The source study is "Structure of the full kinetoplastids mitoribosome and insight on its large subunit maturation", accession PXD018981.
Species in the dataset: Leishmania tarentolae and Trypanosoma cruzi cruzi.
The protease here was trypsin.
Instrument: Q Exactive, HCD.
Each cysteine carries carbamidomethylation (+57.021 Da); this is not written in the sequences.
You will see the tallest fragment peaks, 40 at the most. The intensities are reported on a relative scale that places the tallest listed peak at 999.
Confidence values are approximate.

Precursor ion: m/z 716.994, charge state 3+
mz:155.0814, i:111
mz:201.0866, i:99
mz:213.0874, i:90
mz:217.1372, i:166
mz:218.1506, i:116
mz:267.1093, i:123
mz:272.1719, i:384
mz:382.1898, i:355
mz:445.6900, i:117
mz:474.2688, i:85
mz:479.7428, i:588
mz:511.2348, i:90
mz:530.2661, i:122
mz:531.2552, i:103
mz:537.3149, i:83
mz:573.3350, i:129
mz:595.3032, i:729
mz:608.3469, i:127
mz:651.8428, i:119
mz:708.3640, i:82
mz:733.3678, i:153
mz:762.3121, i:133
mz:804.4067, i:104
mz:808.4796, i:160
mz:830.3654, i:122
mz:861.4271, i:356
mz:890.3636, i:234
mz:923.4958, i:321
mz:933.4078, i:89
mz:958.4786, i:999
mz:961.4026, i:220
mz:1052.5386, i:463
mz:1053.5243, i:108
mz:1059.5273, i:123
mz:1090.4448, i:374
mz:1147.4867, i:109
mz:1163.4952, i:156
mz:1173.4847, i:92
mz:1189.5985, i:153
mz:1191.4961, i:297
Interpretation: MEERSEQAETPGACVQQAK, probability 99%
PTMs: only the fixed ones; Molecular formula: C85H141N27O34S2; Monoisotopic mass: 2147.9576 Da; Explained intensity: 55%; Bond coverage: 11 of 18; Protein match: Uncharacterized protein (LtaPh_3317300, A0A640KWM2); Protein positions: 154-172
Ions assigned: 218.15 y2, 474.27 y4, 573.34 y5, 733.37 y6, 804.41 y7, 861.43 y8, 958.48 y9, 479.74 y9²⁺, 1059.53 y10, 530.27 y10²⁺, 762.31 b6, 890.36 b7, 445.69 b7²⁺, 961.40 b8, 1090.44 b9, 1191.50 b10, 1173.48 b10-H2O, 933.41 a8, 1163.50 a10, 155.08 int(PG), 201.09 int(AE)